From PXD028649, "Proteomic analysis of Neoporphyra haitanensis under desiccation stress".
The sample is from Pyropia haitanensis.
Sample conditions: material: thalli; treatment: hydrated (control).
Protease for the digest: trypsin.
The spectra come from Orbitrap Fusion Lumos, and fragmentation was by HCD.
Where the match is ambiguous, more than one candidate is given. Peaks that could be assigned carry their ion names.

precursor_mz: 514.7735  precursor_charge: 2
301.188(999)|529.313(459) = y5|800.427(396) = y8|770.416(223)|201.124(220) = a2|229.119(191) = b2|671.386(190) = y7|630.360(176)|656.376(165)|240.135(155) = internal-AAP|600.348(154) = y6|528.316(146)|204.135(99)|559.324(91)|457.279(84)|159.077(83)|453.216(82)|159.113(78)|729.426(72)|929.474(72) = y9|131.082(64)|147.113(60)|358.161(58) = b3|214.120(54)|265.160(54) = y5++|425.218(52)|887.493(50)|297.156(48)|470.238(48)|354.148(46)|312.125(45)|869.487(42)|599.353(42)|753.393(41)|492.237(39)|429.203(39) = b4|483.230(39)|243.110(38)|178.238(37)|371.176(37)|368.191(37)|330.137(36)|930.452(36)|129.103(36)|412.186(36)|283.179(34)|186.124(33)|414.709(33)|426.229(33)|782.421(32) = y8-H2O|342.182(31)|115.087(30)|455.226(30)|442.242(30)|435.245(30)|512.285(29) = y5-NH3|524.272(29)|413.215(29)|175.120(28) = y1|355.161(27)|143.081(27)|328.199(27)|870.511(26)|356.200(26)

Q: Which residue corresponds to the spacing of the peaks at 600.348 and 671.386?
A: That is a gap of 71.038, so it matches alanine (A) (residue mass 71.037).

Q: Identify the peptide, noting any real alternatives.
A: VEEAAPVASR (prob. 99%)

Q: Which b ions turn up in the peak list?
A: b2, b3 and b4.

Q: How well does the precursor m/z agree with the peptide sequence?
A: The theoretical value, m/z 514.7722, yields a relative error of +2.5 ppm.

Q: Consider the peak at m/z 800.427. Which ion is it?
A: The m/z 800.427 peak is y8, meaning the last 8 residues (EAAPVASR), charge 1+.

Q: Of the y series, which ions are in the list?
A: y1, y5, y6, y7, y8 and y9.